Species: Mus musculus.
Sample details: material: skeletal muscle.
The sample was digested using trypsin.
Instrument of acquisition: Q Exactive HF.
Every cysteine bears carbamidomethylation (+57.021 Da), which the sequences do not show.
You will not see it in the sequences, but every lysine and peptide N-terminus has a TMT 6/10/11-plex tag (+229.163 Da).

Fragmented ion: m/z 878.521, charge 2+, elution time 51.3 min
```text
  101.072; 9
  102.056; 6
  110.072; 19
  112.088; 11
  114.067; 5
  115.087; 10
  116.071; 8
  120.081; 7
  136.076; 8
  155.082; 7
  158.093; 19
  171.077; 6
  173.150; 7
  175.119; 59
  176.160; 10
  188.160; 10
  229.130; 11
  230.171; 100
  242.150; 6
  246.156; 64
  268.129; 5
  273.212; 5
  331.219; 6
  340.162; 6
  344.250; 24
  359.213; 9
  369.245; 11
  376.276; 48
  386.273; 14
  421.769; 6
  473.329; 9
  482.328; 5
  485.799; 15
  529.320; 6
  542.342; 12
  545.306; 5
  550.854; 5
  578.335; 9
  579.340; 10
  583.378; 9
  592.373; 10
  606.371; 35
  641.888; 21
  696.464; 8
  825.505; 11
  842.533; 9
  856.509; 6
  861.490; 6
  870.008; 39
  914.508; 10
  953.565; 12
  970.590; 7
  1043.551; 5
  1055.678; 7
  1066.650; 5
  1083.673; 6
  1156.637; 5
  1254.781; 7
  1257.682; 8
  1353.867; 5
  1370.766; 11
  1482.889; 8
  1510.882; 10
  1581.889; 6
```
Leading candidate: RLTLEQLQAVEAR - 99%
Modifications: only the fixed ones
Calculated mass: 1755.0206 Da
Share of listed intensity explained: 65%
Protein: U8 snoRNA-decapping enzyme (Nudt16, Q6P3D0)
Protein positions: 114-126
Species: Mus musculus
Precursor neutral mass: 1755.027 Da
Stretches of unproven order: V10-E11
Peaks accounted for:
175.12	y1
246.16	y2
545.31	y5
914.51	y8
1043.55	y9
1156.64	y10
1257.68	y11
1370.77	y12
386.27	b1
842.53	b5
970.59	b6
485.80	b6++
1083.67	b7
542.34	b7++
606.37	b8++
641.89	b9++
1510.88	b11
158.09	y1-NH3
229.13	y2-NH3
482.33	b2-NH3
583.38	b3-NH3
696.46	b4-NH3
825.51	b5-NH3
953.57	b6-NH3
1066.65	b7-NH3
1055.68	a7
1482.89	a11
870.01	prec-NH3++
242.15	int. QL
101.07	Imm-Q
102.06	Imm-E
112.09	Imm-R-NH3
230.17	tag ion